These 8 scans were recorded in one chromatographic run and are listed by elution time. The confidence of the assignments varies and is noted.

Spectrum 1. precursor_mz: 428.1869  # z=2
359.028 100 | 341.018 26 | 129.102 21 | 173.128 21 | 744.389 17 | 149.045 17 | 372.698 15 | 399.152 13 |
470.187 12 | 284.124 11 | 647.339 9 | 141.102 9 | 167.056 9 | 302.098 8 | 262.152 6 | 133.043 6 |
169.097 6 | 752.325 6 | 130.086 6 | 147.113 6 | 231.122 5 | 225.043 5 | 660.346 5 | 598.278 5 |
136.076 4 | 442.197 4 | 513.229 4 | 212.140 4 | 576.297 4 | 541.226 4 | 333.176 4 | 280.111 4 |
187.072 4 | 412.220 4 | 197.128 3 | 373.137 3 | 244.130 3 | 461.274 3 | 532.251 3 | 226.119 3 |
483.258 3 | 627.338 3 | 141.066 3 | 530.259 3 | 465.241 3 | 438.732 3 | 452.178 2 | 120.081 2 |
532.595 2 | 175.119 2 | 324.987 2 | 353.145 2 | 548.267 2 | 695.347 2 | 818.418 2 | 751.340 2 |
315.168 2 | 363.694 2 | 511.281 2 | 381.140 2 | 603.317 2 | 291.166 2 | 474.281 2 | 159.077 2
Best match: C(cam)FEQSGK
Probability: 65%
Lower-ranked matches: something else (35%)
Ions assigned:
m/z 147.113: y(1)
m/z 291.166: y(3)
m/z 548.267: y(5)
m/z 695.347: y(6)
m/z 129.102: y(1)-H2O
m/z 130.086: y(1)-NH3
m/z 530.259: y(5)-H2O
m/z 133.043: a(1)
m/z 280.111: a(2)
m/z 120.081: immonium F

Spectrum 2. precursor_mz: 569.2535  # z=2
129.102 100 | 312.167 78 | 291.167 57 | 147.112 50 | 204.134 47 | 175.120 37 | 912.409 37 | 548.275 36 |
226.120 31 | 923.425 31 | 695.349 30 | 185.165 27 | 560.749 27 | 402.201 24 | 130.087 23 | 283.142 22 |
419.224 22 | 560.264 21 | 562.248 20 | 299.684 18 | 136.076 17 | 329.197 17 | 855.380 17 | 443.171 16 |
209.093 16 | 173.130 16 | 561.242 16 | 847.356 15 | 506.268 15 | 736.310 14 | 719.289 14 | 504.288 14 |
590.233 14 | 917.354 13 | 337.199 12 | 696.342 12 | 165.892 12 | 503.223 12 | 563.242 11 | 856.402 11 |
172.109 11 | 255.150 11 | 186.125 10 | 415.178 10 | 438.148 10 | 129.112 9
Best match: KN(-nh3)GC(cam)FEQSGK
Probability: 75%
Lower-ranked matches: something else (25%)
Ions assigned:
m/z 147.112: y(1)
m/z 204.134: y(2)
m/z 291.167: y(3)
m/z 419.224: y(4)
m/z 548.275: y(5)
m/z 695.349: y(6)
m/z 855.380: y(7)
m/z 912.409: y(8)
m/z 226.120: b(2)
m/z 283.142: b(3)
m/z 443.171: b(4)
m/z 590.233: b(5)
m/z 719.289: b(6)
m/z 847.356: b(7)
m/z 129.102: y(1)-H2O
m/z 130.087: y(1)-NH3
m/z 186.125: y(2)-H2O
m/z 402.201: y(4)-NH3
m/z 209.093: b(2)-NH3
m/z 415.178: b(7)-H2O++
m/z 917.354: b(8)-NH3
m/z 255.150: a(3)
m/z 562.248: a(5)
m/z 560.749: precursor-NH3++

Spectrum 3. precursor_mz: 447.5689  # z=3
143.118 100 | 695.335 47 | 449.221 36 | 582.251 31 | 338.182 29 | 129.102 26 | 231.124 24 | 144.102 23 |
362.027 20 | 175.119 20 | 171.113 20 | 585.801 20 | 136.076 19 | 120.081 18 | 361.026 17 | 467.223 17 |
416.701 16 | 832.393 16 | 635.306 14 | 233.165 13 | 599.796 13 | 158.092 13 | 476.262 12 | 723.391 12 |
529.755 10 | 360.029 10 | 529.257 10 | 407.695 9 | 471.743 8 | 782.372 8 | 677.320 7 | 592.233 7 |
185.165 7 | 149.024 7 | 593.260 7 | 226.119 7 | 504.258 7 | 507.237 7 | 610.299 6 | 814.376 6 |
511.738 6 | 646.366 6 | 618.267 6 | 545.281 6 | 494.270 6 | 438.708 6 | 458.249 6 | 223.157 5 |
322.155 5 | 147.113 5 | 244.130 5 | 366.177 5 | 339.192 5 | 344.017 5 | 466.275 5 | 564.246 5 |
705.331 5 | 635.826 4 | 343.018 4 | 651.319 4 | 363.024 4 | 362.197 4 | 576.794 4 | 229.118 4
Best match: AVID(-h2o)KHIDEYR
Probability: 65%
Lower-ranked matches: something else (35%)
Ions assigned:
m/z 175.119: y(1)
m/z 338.182: y(2)
m/z 467.223: y(3)
m/z 582.251: y(4)
m/z 695.335: y(5)
m/z 832.393: y(6)
m/z 416.701: y(6)++
m/z 529.257: y(8)++
m/z 585.801: y(9)++
m/z 171.113: b(2)
m/z 646.366: b(6)
m/z 158.092: y(1)-NH3
m/z 564.246: y(4)-H2O
m/z 677.320: y(5)-H2O
m/z 814.376: y(6)-H2O
m/z 407.695: y(6)-H2O++
m/z 471.743: y(7)-H2O++
m/z 576.794: y(9)-H2O++
m/z 143.118: a(2)
m/z 226.119: D(-h2o)K internal
m/z 229.118: ID internal
m/z 366.177: HID internal
m/z 476.262: ID(-h2o)KH internal
m/z 494.270: KHID internal
m/z 136.076: immonium Y
m/z 529.755: y(8)++ 13C

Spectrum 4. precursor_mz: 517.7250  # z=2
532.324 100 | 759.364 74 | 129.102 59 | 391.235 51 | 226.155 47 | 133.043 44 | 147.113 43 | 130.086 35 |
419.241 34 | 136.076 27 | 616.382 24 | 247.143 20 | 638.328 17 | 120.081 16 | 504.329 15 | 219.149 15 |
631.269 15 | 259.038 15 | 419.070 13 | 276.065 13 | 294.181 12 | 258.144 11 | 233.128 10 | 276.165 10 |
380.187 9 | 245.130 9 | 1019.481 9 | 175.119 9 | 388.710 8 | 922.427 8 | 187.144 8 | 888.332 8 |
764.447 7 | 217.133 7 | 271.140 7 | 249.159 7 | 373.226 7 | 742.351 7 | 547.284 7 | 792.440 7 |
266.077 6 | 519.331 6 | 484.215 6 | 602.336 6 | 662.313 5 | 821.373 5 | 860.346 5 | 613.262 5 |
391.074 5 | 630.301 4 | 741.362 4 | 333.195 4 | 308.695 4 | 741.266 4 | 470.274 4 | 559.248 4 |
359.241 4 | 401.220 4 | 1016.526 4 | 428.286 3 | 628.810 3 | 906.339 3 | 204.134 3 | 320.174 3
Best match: C(pyrocam)DC(cam)PKPFK
Probability: 75%
Lower-ranked matches: something else (25%)
Ions assigned:
m/z 147.113: y(1)
m/z 294.181: y(2)
m/z 391.235: y(3)
m/z 519.331: y(4)
m/z 616.382: y(5)
m/z 308.695: y(5)++
m/z 388.710: y(6)++
m/z 259.038: b(2)
m/z 419.070: b(3)
m/z 741.266: b(6)
m/z 888.332: b(7)
m/z 129.102: y(1)-H2O
m/z 130.086: y(1)-NH3
m/z 373.226: y(3)-H2O
m/z 391.074: a(3)
m/z 860.346: a(7)
m/z 470.274: PKPF internal
m/z 120.081: immonium F
m/z 133.043: immonium C(cam)

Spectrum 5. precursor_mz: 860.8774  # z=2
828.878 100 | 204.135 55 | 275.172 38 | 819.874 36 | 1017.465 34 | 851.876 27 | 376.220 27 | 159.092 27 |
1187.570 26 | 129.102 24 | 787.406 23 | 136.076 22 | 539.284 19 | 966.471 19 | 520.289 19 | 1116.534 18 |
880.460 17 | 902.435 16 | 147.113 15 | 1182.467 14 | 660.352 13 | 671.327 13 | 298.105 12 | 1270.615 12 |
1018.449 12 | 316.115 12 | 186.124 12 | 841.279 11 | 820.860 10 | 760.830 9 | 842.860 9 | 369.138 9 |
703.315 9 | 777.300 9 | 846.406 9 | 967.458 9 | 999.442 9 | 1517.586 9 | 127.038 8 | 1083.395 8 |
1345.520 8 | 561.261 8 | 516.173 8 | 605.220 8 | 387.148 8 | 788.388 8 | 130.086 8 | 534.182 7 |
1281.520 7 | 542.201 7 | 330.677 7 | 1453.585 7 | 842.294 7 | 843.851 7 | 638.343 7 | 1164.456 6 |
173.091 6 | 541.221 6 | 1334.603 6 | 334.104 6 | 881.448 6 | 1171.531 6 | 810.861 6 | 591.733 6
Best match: EADAM(ox)AVDGGQVYTAGK and a sodium ion in place of a proton (+21.982 Da), position not fixed by the fragments
Probability: 90%
Lower-ranked matches: -
Ions assigned:
m/z 147.113: y(1)
m/z 204.135: y(2)
m/z 275.172: y(3)
m/z 376.220: y(4)
m/z 539.284: y(5)
m/z 638.343: y(6)
m/z 880.460: y(9)
m/z 1017.465: y(10)
m/z 1116.534: y(11)
m/z 1187.570: y(12)
m/z 1334.603: y(13)
m/z 703.315: y(14)++
m/z 760.830: y(15)++
m/z 316.115: b(3)
m/z 387.148: b(4)
m/z 534.182: b(5)
m/z 605.220: b(6)
m/z 1083.395: b(11)
m/z 1182.467: b(12)
m/z 1345.520: b(13)
m/z 129.102: y(1)-H2O
m/z 130.086: y(1)-NH3
m/z 186.124: y(2)-H2O
m/z 999.442: y(10)-H2O
m/z 671.327: y(14)-CH4SO++
m/z 298.105: b(3)-H2O
m/z 369.138: b(4)-H2O
m/z 516.173: b(5)-H2O
m/z 777.300: b(8)-CH4SO
m/z 1164.456: b(12)-H2O
m/z 173.091: a(2)
m/z 828.878: precursor-CH4SO++
m/z 851.876: precursor-H2O++
m/z 334.104: DAM(ox) internal
m/z 136.076: immonium Y

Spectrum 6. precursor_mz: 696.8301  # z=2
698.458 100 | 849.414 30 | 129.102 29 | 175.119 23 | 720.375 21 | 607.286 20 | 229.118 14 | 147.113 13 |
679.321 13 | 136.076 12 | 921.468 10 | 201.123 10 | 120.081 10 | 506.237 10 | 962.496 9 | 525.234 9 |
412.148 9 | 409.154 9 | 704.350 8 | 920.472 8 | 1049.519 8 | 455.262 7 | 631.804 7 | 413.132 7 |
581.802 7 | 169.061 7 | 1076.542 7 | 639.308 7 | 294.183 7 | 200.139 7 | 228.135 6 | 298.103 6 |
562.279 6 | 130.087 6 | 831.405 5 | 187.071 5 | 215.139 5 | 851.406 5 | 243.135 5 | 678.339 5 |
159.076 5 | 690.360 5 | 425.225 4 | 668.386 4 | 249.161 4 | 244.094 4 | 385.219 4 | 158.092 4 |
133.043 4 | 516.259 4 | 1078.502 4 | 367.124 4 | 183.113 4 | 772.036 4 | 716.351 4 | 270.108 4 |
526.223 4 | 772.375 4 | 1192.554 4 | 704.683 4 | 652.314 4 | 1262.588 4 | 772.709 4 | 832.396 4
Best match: EGENLELTC(cam)QAK at M+1
Probability: 99%
Lower-ranked matches: -
Mods: carbamidomethylation on C9
Bond coverage: 9 of 11
Ions assigned:
m/z 147.113: y(1)
m/z 506.237: y(4)
m/z 607.286: y(5)
m/z 720.375: y(6)
m/z 849.414: y(7)
m/z 962.496: y(8)
m/z 1076.542: y(9)
m/z 1262.588: y(11)
m/z 631.804: y(11)++
m/z 187.071: b(2)
m/z 129.102: y(1)-H2O
m/z 130.087: y(1)-NH3
m/z 200.139: y(2)-H2O
m/z 201.123: y(2)-NH3
m/z 831.405: y(7)-H2O
m/z 832.396: y(7)-NH3
m/z 169.061: b(2)-H2O
m/z 298.103: b(3)-H2O
m/z 412.148: b(4)-H2O
m/z 413.132: b(4)-NH3
m/z 525.234: b(5)-H2O
m/z 159.076: a(2)
m/z 133.043: immonium C(cam)

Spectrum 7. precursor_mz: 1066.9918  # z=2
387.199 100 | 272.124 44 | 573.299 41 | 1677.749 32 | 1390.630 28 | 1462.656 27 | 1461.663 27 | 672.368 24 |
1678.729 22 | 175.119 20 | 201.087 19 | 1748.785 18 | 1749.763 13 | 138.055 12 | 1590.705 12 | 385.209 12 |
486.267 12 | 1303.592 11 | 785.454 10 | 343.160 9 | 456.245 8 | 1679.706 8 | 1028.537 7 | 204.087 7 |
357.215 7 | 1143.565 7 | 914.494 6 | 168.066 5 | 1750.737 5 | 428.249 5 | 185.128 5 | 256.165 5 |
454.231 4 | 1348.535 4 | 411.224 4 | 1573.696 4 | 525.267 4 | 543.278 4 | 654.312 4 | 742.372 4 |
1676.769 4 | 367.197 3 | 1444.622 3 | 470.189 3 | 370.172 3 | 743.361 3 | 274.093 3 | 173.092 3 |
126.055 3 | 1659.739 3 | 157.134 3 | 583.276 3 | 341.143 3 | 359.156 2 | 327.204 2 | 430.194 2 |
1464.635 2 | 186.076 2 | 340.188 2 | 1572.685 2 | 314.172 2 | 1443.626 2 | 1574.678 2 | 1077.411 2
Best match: AEALASQ(deam)ASC(cam)DNEIVSVPDR
Probability: 99%
Lower-ranked matches: -
Mods: deamidation on Q7 and carbamidomethylation on C10
Bond coverage: 17 of 19
Ions assigned:
m/z 175.119: y(1)
m/z 387.199: y(3)
m/z 486.267: y(4)
m/z 573.299: y(5)
m/z 672.368: y(6)
m/z 785.454: y(7)
m/z 914.494: y(8)
m/z 1028.537: y(9)
m/z 1143.565: y(10)
m/z 1303.592: y(11)
m/z 1390.630: y(12)
m/z 1461.663: y(13)
m/z 1590.705: y(14)
m/z 1677.749: y(15)
m/z 1748.785: y(16)
m/z 201.087: b(2)
m/z 272.124: b(3)
m/z 385.209: b(4)
m/z 456.245: b(5)
m/z 543.278: b(6)
m/z 743.361: b(8)
m/z 1348.535: b(13)
m/z 370.172: y(3)-NH3
m/z 1572.685: y(14)-H2O
m/z 1659.739: y(15)-H2O
m/z 367.197: b(4)-H2O
m/z 525.267: b(6)-H2O
m/z 654.312: b(7)-H2O
m/z 173.092: a(2)
m/z 357.215: a(4)
m/z 428.249: a(5)
m/z 157.134: AL-CO internal
m/z 185.128: AL internal
m/z 256.165: ALA internal
m/z 314.172: EAL internal
m/z 359.156: ASQ(deam)A internal
m/z 1462.656: y(13) 13C
m/z 1573.696: y(14)-H2O 13C

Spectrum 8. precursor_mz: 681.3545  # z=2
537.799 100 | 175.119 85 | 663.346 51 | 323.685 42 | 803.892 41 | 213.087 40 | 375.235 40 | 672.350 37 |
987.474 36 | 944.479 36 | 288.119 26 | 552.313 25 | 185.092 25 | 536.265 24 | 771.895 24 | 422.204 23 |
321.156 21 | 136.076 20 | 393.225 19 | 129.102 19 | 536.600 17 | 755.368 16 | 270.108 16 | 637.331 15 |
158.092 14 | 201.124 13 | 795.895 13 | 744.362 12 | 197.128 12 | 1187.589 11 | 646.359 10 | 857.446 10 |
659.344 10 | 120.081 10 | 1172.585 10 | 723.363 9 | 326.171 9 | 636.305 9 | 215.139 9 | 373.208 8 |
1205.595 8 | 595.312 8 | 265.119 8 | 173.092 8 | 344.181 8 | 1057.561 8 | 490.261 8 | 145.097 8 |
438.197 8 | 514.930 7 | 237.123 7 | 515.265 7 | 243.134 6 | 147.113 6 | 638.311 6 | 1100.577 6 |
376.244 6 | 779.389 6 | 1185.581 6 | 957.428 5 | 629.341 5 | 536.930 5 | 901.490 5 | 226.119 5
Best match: ATDISLDRDLSR
Probability: 99%
Lower-ranked matches: -
Mods: none
Bond coverage: 6 of 11
Protein's organism: Dicentrarchus labrax
Ions assigned:
m/z 175.119: y(1)
m/z 375.235: y(3)
m/z 490.261: y(4)
m/z 646.359: y(5)
m/z 537.799: y(9)++
m/z 595.312: y(10)++
m/z 173.092: b(2)
m/z 288.119: b(3)
m/z 987.474: b(9)
m/z 1187.589: b(11)
m/z 158.092: y(1)-NH3
m/z 629.341: y(5)-NH3
m/z 744.362: y(6)-NH3
m/z 857.446: y(7)-NH3
m/z 944.479: y(8)-NH3
m/z 1057.561: y(9)-NH3
m/z 1172.585: y(10)-NH3
m/z 270.108: b(3)-H2O
m/z 145.097: a(2)
m/z 672.350: precursor-H2O++
m/z 201.124: IS internal

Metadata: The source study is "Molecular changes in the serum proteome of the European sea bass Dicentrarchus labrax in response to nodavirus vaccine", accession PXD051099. Sample origin: Dicentrarchus labrax. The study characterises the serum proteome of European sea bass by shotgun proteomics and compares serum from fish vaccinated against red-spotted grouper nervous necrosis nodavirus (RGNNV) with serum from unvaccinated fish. The sample: material: blood serum. Enzymatic digestion was performed using trypsin. MS used: Orbitrap Exploris 480.